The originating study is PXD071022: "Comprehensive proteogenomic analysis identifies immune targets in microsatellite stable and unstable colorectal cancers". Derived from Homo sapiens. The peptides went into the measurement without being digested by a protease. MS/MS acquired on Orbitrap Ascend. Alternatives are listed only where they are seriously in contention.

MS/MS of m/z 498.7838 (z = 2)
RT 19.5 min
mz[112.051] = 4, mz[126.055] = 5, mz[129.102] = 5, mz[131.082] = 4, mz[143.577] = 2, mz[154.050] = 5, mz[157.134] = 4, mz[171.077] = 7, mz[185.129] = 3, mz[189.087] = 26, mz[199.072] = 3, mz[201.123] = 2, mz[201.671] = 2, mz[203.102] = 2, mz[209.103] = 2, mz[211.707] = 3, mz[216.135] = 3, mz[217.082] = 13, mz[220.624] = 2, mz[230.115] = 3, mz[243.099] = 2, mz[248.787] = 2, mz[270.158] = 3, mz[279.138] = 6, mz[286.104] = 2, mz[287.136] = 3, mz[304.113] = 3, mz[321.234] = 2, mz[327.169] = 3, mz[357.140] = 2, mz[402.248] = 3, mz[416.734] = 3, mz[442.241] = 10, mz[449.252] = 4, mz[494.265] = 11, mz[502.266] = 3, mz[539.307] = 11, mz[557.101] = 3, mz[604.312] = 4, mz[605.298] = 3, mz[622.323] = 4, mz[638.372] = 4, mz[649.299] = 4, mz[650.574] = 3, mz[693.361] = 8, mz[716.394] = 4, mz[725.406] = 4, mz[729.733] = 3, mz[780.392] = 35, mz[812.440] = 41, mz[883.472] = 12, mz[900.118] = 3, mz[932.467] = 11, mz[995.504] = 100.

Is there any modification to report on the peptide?
No, none to report.

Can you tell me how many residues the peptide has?
A total of 9 residues.

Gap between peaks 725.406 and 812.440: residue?
Between the peaks lies a gap of 87.034, matching serine (S), for which the residue mass is 87.032.

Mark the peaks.
y3 +QRV 402.248; y4 +H 539.307; y4++ 270.158; y5 +V 638.372; y6 +S 725.406; y7 +S 812.440; y8 +A 883.472; y8++ 442.241; b2 +IA 185.129; a2 157.134

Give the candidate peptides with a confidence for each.
IASSVHQRV - very strong, 99%
Likely co-fragmented peptide: SESAQSKM(+15.99)L (2+), giving b2 217.082; y2 279.138; b3 304.113; y4 494.265; y5 622.323; y6 693.361; y7 780.392